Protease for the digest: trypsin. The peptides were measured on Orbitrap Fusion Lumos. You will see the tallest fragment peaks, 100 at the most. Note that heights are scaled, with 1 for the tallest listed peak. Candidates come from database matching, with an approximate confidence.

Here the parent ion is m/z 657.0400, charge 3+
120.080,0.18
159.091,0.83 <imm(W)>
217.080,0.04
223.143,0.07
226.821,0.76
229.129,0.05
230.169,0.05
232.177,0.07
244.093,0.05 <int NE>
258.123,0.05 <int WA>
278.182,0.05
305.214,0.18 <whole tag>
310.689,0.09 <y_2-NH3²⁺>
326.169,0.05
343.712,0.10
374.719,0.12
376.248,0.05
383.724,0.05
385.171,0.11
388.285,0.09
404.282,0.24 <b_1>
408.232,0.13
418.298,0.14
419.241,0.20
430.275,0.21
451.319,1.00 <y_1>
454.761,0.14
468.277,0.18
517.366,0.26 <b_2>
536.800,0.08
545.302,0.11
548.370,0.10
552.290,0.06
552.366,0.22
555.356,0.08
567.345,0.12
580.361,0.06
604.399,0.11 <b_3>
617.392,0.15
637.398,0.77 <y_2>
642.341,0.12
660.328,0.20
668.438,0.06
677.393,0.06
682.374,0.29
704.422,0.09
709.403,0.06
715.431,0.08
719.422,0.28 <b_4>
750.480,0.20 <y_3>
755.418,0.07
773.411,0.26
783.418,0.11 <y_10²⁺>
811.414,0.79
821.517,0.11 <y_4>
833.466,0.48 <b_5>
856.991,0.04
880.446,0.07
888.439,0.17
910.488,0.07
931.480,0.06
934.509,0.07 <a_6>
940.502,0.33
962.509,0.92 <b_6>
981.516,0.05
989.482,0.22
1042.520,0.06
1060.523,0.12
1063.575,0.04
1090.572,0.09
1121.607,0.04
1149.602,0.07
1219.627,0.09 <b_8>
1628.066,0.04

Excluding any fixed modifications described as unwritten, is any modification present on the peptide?
Yes - a TMTpro tag on the N-terminus and a TMTpro tag on K11.

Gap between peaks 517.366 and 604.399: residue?
The spacing of 87.033 matches serine (S), whose residue mass is 87.032.

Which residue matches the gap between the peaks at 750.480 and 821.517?
The step is 71.037; alanine (A) has residue mass 71.037 and matches it.

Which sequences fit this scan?
[+304.2071]-VLSDNEWAIWK[+304.2071] (confidence 99%)
Probably co-isolated: [+304.2071]-YVDEVATDLDDALAR (3+, m/z 657.34): y_4 430.275, y_5 545.302, b_2 567.345, y_6 660.328, b_3 682.374, y_7 773.411, b_4 811.414, y_8 888.439, b_5 910.488, b_6 981.516, y_9 989.482, y_10 1060.523